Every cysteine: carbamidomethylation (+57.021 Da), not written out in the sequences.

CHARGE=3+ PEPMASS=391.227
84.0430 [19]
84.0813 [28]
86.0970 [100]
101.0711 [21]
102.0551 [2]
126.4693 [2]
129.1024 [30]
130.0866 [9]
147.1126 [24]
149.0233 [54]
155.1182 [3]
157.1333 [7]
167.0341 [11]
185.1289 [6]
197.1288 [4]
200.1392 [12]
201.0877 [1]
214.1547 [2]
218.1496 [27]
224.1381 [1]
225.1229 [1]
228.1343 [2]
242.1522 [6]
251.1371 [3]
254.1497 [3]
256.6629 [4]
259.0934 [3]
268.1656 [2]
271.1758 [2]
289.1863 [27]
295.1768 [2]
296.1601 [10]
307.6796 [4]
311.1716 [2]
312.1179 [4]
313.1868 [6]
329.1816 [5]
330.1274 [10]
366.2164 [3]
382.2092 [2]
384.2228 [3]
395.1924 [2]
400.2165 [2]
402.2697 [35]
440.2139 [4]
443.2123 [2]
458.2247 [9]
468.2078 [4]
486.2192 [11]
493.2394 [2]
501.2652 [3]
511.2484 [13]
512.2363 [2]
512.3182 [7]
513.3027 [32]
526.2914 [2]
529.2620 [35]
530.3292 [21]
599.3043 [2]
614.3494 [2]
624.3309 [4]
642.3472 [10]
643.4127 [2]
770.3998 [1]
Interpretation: AKEEAIQLAAK
Conf.: confident
Competing matches: nothing close
PTMs: none
Elemental formula: C51H90N14O17
Monoisotopic mass: 1170.6608 Da
Intensity explained: 78%
Backbone bonds with an ion: 9 of 10
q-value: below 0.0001
Protein match: HypA protein (SMACR_02639, A0A8S9A2Q6)
Residues: 331-341
Protein's organism: Sordaria macrospora
Measured neutral mass: 1170.659 Da
Fragment assignments:
m/z 147.1126: y1
m/z 218.1496: y2
m/z 289.1863: y3
m/z 402.2697: y4
m/z 530.3292: y5
m/z 643.4127: y6
m/z 200.1392: b2
m/z 329.1816: b3
m/z 458.2247: b4
m/z 529.2620: b5
m/z 642.3472: b6
m/z 770.3998: b7
m/z 129.1024: y1-H2O
m/z 130.0866: y1-NH3
m/z 271.1758: y3-H2O
m/z 513.3027: y5-NH3
m/z 311.1716: b3-H2O
m/z 440.2139: b4-H2O
m/z 511.2484: b5-H2O
m/z 512.2363: b5-NH3
m/z 624.3309: b6-H2O
m/z 501.2652: a5
m/z 614.3494: a6
m/z 157.1333: int AI-CO
m/z 185.1289: int AI
m/z 201.0877: int EA
m/z 259.0934: int EE
m/z 312.1179: int EEA-H2O
m/z 313.1868: int AIQ
m/z 330.1274: int EEA
m/z 384.2228: int QLAA
m/z 443.2123: int EEAI
m/z 84.0430: imm E-H2O
m/z 84.0813: imm K-NH3
m/z 86.0970: imm L/I
m/z 101.0711: imm Q
m/z 102.0551: imm E

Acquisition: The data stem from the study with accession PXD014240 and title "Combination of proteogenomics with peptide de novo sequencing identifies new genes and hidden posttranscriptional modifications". The sample under study is from Sordaria macrospora. The sample: strain: R19027 (wild type); genotype: wild type; genome: PRJNA391581; material: mycelium; time: 7 days; medium: BMM liquid medium; method: trypsin digestion, pH 8. Digestion: trypsin.